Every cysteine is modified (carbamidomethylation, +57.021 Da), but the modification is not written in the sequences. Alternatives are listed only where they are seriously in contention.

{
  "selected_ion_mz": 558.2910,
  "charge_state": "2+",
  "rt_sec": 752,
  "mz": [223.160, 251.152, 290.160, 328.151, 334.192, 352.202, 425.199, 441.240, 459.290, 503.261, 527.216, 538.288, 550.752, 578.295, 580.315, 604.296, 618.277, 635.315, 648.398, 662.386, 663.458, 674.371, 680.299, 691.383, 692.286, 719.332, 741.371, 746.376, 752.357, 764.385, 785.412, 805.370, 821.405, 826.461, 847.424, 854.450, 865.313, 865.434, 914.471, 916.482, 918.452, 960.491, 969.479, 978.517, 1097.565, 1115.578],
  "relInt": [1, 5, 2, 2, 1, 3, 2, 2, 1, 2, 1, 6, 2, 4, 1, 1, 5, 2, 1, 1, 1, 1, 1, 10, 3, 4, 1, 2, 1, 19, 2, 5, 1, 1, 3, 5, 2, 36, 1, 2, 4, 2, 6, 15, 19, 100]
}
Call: HLTPEIYDK (prob. 0.99)
Molecular formula: C51H78N12O16; Theoretical neutral mass: 1114.5659 Da; Intensity explained: 77%; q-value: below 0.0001; Precursor neutral mass: 1114.567 Da; Residues the ladder does not order: P4-E5
What each peak is: precursor (1115.578) | y7 (865.434) | y6 (764.385) | y8 (978.517) | b6 (691.383) | b8 (969.479) | y4 (538.288) | b2 (251.152) | internal-PEIYD (618.277) | b7 (854.450) | b5 (578.295) | b3 (352.202) | y7-H2O (847.424) | internal-TPE (328.151) | y8-H2O (960.491) | y3 (425.199) | y6-H2O (746.376) | b3-H2O (334.192)

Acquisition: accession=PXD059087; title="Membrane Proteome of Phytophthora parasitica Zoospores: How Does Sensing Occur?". Source organism: Phytophthora nicotianae. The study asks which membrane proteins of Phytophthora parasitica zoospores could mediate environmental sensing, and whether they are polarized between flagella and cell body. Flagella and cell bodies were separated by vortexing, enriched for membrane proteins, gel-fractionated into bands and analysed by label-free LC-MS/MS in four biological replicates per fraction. The sample: material: zoospore flagella membrane fraction; time: zoospore stage; medium: V8 liquid medium, then 2% water agar for 7 days, zoospores released in water; extract: membrane-enriched (Mem-PER), SDS-PAGE gel band in-gel tryptic digest. Digested with trypsin. Mass spectrometer used: timsTOF Pro.